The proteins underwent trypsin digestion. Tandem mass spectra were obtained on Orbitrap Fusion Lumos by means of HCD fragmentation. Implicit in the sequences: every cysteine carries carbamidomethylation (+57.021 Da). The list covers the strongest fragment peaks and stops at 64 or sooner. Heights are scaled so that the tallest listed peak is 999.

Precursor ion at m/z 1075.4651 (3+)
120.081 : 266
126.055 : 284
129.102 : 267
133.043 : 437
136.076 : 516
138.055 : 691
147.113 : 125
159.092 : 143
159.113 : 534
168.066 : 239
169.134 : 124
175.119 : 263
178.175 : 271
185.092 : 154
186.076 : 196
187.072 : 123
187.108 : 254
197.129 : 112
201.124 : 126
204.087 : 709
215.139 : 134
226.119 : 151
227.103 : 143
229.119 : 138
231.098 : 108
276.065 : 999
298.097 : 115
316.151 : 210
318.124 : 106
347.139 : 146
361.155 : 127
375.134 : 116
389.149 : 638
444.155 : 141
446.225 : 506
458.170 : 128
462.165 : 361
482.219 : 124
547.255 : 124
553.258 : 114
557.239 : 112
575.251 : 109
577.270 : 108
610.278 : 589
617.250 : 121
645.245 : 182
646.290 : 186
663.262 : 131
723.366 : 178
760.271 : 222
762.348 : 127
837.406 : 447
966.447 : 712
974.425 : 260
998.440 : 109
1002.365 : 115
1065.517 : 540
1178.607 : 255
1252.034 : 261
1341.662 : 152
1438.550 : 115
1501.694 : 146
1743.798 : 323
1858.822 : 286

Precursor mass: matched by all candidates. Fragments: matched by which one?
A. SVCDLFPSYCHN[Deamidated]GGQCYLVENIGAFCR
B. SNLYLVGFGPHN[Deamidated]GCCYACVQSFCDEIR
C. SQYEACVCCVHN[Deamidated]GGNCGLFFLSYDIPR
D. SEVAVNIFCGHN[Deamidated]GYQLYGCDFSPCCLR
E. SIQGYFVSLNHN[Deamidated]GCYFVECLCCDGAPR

Select A (SVCDLFPSYCHN[Deamidated]GGQCYLVENIGAFCR). Totals of matched b and y ions: 19 for A, 2 for B, 1 for C, 2 for D and 2 for E.

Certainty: 98%
Labelled peaks:
- 175.119: y1
- 482.219: y3
- 553.258: y4
- 610.278: y5
- 723.366: y6
- 837.406: y7
- 966.447: y8
- 1065.517: y9
- 1178.607: y10
- 1341.662: y11
- 1501.694: y12
- 1743.798: y15
- 1858.822: y16
- 998.440: y17²⁺
- 1252.034: y21²⁺
- 187.108: b2
- 347.139: b3
- 462.165: b4
- 575.251: b5
- 318.124: y2-NH3
- 444.155: b4-H2O
- 557.239: b5-H2O
- 159.113: a2
- 547.255: a5
- 185.092: internal PS
- 201.124: internal DL-CO
- 229.119: internal DL
- 276.065: internal CD
- 298.097: internal CH
- 375.134: internal VCD
- 389.149: internal CDL
- 645.245: internal PSYCH
- 760.271: internal PSYCHN[Deamidated]
- 120.081: Imm-F
- 133.043: Imm-C(cam)
- 136.076: Imm-Y